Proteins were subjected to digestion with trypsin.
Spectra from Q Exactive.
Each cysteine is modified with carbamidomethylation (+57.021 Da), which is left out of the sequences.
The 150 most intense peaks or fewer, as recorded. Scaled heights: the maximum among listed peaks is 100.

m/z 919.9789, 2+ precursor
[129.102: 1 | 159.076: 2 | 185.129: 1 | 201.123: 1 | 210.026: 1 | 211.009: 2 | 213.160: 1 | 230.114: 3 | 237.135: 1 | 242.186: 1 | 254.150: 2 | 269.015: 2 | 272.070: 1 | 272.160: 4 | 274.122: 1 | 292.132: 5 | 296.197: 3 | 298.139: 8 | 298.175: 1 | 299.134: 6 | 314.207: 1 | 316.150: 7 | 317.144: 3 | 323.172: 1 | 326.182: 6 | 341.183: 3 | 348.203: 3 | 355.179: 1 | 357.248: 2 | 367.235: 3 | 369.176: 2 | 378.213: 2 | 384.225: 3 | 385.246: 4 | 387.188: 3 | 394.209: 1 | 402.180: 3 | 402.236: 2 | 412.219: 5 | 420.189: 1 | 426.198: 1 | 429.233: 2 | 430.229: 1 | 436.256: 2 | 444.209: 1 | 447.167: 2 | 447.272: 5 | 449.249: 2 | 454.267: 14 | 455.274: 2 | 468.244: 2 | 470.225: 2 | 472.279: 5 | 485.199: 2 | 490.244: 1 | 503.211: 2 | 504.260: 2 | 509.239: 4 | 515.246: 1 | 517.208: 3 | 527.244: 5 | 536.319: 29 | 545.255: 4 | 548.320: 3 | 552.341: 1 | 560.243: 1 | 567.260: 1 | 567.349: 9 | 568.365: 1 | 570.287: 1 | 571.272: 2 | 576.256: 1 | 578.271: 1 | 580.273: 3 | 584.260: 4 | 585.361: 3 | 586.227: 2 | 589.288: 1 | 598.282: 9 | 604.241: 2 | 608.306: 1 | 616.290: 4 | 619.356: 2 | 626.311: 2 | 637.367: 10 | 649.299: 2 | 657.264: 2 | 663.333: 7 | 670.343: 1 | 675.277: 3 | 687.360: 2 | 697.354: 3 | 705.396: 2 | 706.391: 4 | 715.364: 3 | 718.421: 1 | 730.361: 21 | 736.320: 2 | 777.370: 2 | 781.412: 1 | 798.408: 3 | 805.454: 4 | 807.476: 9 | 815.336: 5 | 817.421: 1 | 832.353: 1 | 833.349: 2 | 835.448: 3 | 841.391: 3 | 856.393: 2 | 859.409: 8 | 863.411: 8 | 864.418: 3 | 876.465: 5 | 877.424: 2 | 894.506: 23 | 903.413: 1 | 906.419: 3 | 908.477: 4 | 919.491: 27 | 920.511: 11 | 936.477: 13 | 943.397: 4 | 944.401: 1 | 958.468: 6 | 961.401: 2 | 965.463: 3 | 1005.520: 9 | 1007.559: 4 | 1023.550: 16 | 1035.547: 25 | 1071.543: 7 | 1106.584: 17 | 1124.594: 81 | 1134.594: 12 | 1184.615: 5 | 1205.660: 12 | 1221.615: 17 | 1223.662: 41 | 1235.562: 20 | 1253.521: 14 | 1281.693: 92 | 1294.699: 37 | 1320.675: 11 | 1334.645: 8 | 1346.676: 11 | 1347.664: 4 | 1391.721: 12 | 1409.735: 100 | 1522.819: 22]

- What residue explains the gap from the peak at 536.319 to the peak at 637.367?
  Gap 101.048: threonine (T), residue mass 101.048.

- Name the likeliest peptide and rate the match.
    TGASIDAVTESGLTPLHVA: high

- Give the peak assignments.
  b2: 159.076
int(SI): 201.123
b3: 230.114
int(HV): 237.135
int(ASI-18): 254.150
int(ASI): 272.160
int(SID-18): 298.139
b4-18: 299.134
int(SID): 316.150
b4: 317.144
y3: 326.182
int(PLH): 348.203
int(ASID): 387.188
a5: 402.236
b5-18: 412.219
b5: 430.229
int(PLHV): 447.272
int(TPLH): 449.249
b6-18: 527.244
y5: 536.319
b6: 545.255
b7-18: 598.282
b7: 616.290
y6-18: 619.356
y6: 637.367
b8-18: 697.354
b8: 715.364
b9-18: 798.408
y8: 807.476
y9: 894.506
y10: 1023.550
y11-18: 1106.584
y11: 1124.594
y12-18: 1205.660
y12: 1223.662
y13: 1294.699
y14-18: 1391.721
y14: 1409.735
y15: 1522.819

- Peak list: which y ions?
  y3, y5, y6, y8, y9, y10, y11, y12, y13, y14 and y15.